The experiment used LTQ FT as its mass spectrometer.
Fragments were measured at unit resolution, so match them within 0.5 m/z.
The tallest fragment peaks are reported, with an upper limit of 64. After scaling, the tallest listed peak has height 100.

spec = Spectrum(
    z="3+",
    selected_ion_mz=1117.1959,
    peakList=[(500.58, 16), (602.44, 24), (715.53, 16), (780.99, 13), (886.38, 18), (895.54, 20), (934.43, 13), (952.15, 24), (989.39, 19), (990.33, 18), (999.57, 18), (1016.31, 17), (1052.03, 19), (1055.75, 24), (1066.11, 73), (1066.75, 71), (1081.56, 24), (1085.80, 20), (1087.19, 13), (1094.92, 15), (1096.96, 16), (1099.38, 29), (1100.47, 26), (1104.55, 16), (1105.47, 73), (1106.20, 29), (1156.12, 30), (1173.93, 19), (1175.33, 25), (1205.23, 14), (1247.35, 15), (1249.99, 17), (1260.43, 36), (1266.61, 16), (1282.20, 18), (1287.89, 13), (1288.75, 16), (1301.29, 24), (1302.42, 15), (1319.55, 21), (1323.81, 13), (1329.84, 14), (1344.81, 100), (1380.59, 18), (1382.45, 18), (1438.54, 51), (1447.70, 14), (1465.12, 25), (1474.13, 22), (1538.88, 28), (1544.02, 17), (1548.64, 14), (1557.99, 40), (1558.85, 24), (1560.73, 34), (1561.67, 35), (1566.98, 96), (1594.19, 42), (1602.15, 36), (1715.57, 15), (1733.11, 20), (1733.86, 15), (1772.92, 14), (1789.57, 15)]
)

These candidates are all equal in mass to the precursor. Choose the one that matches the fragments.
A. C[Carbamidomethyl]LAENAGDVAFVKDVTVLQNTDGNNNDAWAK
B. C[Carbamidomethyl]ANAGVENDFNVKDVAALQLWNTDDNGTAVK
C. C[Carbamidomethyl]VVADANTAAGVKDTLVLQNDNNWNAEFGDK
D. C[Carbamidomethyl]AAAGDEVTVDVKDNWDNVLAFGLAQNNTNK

Answer: A
Looking at matched b and y ions, we get 23 for A, 3 for B, 4 for C and 6 for D.

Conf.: 99%
Labelled peaks:
* 1566.98 = b29^2
* 1438.54 = b27^2 or y27^2
* 1557.99 = b29-18^2
* 1260.43 = y23^2
* 1602.15 = b30^2
* 1561.67 = y14 iso1
* 1560.73 = y14
* 1538.88 = y29^2
* 1175.33 = y21^2
* 952.15 = b18^2
* 1474.13 = b28^2
* 1319.55 = y12
* 895.54 = b17^2
* 989.39 = y9
* 1052.03 = y19^2
* 1380.59 = b26^2
* 1016.31 = b19^2
* 1266.61 = b24^2
* 1104.55 = y10
* 1447.70 = y13
* 780.99 = y14^2
* 1323.81 = b25^2